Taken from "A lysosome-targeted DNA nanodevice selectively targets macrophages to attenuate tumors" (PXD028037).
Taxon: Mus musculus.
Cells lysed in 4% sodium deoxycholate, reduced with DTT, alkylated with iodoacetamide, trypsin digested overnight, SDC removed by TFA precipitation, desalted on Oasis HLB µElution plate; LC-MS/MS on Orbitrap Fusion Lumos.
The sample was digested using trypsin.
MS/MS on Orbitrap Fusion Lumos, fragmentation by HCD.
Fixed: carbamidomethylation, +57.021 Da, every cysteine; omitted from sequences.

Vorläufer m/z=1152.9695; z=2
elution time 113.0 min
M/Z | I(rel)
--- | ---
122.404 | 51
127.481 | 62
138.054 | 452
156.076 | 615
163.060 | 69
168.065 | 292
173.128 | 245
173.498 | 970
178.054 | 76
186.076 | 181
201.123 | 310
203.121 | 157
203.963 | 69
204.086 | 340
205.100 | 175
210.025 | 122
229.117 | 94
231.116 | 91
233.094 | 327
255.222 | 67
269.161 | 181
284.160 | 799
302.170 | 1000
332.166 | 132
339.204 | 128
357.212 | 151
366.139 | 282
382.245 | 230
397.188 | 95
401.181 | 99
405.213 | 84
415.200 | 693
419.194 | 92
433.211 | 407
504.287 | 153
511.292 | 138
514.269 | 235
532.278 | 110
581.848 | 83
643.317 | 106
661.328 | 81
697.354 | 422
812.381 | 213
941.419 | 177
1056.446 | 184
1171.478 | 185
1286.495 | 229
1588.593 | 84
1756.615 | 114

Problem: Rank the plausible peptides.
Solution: {"SLTMVEDNEDDDEDGEELLH": 0.99}

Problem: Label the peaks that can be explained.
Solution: 156.076 -> y1, 173.128 -> a2, 201.123 -> b2, 203.121 -> internal MV-CO, 205.100 -> internal TM-CO, 229.117 -> internal VE, 231.116 -> internal MV, 233.094 -> internal TM, 269.161 -> y2, 284.160 -> b3-H2O, 302.170 -> b3, 332.166 -> internal TMV, 382.245 -> y3, 405.213 -> a4, 415.200 -> b4-H2O, 433.211 -> b4, 504.287 -> a5, 511.292 -> y4, 514.269 -> b5-H2O, 532.278 -> b5, 643.317 -> b6-H2O, 661.328 -> b6, 697.354 -> y6, 812.381 -> y7, 941.419 -> y8, 1056.446 -> y9, 1171.478 -> y10, 1286.495 -> y11, 1756.615 -> y15-NH3

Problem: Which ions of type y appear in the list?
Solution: y1, y2, y3, y4, y6, y7, y8, y9, y10 and y11.

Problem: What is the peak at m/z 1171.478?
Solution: For m/z 1171.478, the assignment is y10: the last 10 residues (DDEDGEELLH), charge 1+.

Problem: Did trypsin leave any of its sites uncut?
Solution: Zero missed sites.

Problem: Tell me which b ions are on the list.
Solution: b2, b3, b4, b5 and b6.